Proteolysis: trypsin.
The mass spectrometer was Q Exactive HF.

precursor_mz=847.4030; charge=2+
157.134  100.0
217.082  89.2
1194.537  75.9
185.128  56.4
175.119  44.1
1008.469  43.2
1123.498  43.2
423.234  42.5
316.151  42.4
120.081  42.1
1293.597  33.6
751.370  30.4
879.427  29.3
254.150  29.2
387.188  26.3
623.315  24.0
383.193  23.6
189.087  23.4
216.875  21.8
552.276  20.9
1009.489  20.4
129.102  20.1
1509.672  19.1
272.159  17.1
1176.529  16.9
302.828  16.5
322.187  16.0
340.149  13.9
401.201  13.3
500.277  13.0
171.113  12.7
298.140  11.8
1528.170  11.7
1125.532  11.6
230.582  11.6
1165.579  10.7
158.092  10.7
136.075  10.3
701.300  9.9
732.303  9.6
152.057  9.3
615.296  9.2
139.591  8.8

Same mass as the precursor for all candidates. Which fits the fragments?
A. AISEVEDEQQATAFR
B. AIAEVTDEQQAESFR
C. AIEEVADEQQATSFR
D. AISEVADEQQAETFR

D. The counts of b and y ions that match are 9 for A, 4 for B, 4 for C and 16 for D.

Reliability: 0.99
Peaks accounted for:
- 120.081: immonium F
- 157.134: a2
- 158.092: y1-NH3
- 171.113: internal VA
- 175.119: y1
- 185.128: b2
- 189.087: internal SE-CO
- 217.082: internal SE
- 254.150: b3-H2O
- 272.159: b3
- 298.140: internal SEV-H2O
- 316.151: internal SEV
- 322.187: y2
- 383.193: b4-H2O
- 387.188: internal SEVA
- 401.201: b4
- 423.234: y3
- 500.277: b5
- 552.276: y4
- 623.315: y5
- 751.370: y6
- 879.427: y7
- 1008.469: y8
- 1123.498: y9
- 1176.529: y10-H2O
- 1194.537: y10
- 1293.597: y11
- 1509.672: y13